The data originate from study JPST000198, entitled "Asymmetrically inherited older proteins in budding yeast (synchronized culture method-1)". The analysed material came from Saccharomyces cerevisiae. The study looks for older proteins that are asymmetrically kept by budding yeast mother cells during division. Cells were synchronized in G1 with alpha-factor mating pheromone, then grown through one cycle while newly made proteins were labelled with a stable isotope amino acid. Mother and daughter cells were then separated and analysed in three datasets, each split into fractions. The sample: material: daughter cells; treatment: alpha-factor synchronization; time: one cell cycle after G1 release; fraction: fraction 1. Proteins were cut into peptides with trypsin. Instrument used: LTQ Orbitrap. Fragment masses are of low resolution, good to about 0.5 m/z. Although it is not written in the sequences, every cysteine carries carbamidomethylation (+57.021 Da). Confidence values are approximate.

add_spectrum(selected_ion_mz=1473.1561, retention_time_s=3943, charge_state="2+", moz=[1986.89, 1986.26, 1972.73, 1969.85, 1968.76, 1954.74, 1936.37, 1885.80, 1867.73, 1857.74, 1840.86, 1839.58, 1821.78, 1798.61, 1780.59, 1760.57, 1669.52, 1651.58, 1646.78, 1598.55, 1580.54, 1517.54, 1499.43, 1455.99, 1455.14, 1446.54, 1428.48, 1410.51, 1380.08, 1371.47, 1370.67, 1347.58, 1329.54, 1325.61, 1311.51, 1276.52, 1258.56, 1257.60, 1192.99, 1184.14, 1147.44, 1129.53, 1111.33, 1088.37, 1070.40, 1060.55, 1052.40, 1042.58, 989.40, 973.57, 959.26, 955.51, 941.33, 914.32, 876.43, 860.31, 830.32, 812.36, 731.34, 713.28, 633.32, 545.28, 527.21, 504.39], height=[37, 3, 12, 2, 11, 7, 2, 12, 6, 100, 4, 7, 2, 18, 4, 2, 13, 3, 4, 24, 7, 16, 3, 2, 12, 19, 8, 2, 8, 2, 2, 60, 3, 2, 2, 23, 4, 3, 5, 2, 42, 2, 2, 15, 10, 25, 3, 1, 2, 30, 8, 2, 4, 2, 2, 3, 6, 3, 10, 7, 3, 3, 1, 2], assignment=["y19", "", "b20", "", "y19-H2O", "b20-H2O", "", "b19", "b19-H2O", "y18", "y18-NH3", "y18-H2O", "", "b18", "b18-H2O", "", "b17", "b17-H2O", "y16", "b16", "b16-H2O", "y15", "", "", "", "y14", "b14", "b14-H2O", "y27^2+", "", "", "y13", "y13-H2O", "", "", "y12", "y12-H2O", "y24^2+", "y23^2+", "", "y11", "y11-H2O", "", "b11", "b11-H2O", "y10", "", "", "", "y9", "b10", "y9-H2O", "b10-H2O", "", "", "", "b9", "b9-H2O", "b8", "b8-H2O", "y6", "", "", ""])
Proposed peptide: ADSSAEAVVEEPNEAVAESSPNEEATGQK
Estimated confidence: 99%
Mods: none
Calculated monoisotopic mass: 2944.3058 Da
Error: -2.8 ppm
Share of listed intensity explained: 91%
Order not shown by the fragments: A1-D2, S3-A5, A7-V8, P12-N13, P21-E23, E24-K29